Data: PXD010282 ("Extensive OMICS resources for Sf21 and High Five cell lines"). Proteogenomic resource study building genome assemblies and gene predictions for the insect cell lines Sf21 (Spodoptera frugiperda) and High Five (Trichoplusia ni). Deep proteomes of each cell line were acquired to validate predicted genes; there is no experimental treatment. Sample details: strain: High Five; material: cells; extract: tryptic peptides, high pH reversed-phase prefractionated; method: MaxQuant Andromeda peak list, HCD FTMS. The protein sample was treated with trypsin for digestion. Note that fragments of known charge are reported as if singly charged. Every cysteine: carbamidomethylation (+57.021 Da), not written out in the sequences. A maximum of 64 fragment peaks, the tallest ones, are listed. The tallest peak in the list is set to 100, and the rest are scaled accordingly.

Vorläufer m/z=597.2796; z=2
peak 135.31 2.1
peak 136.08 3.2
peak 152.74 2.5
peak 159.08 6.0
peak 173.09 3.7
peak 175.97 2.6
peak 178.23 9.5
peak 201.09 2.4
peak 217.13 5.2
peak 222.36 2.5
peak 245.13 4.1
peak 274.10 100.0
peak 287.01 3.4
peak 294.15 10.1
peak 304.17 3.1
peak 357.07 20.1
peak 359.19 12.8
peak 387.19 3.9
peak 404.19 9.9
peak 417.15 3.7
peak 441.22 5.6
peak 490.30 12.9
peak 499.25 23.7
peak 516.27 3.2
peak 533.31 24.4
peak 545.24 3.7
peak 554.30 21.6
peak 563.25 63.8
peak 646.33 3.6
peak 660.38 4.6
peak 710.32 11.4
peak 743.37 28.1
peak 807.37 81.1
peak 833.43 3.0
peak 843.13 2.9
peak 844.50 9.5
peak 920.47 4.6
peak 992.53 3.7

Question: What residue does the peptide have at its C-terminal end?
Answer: K, lysine.

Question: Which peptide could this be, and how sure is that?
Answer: TGDLPFPGM(+15.99)DK
Confidence: 0.98
Next best: none close

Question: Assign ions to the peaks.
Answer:
563.25: y5
710.32: y6
807.37: y7
404.19: y7²⁺
920.47: y8
159.08: b2
274.10: b3
387.19: b4
499.25: y5-CH4SO
545.24: y5-H2O
646.33: y6-CH4SO
743.37: y7-CH4SO
359.19: a4
217.13: int PF-CO
245.13: int PF

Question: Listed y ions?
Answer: y5, y6, y7 and y8.

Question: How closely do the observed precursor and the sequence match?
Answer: Expected m/z 597.2790; deviation +1.0 ppm.